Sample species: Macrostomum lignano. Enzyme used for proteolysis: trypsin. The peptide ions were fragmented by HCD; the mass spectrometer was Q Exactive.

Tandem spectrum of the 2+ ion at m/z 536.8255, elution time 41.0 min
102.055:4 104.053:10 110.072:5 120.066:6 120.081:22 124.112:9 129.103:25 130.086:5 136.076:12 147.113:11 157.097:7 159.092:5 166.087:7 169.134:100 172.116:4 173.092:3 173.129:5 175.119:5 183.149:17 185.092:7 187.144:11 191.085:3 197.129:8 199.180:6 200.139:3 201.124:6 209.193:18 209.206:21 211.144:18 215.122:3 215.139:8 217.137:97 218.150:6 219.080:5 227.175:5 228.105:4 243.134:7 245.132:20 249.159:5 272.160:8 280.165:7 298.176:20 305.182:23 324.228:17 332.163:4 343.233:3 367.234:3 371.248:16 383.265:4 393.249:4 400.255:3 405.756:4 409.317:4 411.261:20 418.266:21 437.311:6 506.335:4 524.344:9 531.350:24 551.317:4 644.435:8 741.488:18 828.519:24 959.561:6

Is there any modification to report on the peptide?
No, there is none to report.

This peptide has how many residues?
It has 10 residues.

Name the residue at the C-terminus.
K, that is, lysine.

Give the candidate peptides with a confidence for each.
{"IMSPILLSAK": "99%"}

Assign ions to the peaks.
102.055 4 ?
104.053 10 immonium M
110.072 5 ?
120.066 6 ?
120.081 22 ?
124.112 9 ?
129.103 25 y_1-H2O
130.086 5 y_1-NH3
136.076 12 ?
147.113 11 y_1
157.097 7 ?
159.092 5 ?
166.087 7 ?
169.134 100 ?
172.116 4 ?
173.092 3 ?
173.129 5 ?
175.119 5 ?
183.149 17 ?
185.092 7 ?
187.144 11 ?
191.085 3 ?
197.129 8 ?
199.180 6 ?
200.139 3 y_2-H2O
201.124 6 y_2-NH3
209.193 18 ?
209.206 21 ?
211.144 18 ?
215.122 3 ?
215.139 8 ?
217.137 97 a_2
218.150 6 y_2
219.080 5 ?
227.175 5 ?
228.105 4 ?
243.134 7 ?
245.132 20 b_2
249.159 5 ?
272.160 8 internal LSA
280.165 7 internal SPI-H2O
298.176 20 internal SPI
305.182 23 y_3
324.228 17 internal PIL
332.163 4 b_3
343.233 3 ?
367.234 3 ?
371.248 16 y_7(2+)
383.265 4 ?
393.249 4 ?
400.255 3 y_4-H2O
405.756 4 y_8-H2O(2+)
409.317 4 ?
411.261 20 internal SPIL
418.266 21 y_4
437.311 6 internal PILL
506.335 4 ?
524.344 9 internal PILLS
531.350 24 y_5
551.317 4 ?
644.435 8 y_6
741.488 18 y_7
828.519 24 y_8
959.561 6 y_9

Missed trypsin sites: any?
No.

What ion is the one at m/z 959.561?
Identity of m/z 959.561: y_9 - the last 9 residues (MSPILLSAK), charge 1+.

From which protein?
Receptor protein-tyrosine kinase (A0A1I8GUD0), residues 1563 to 1572 (other genes whose proteins hold it: 2).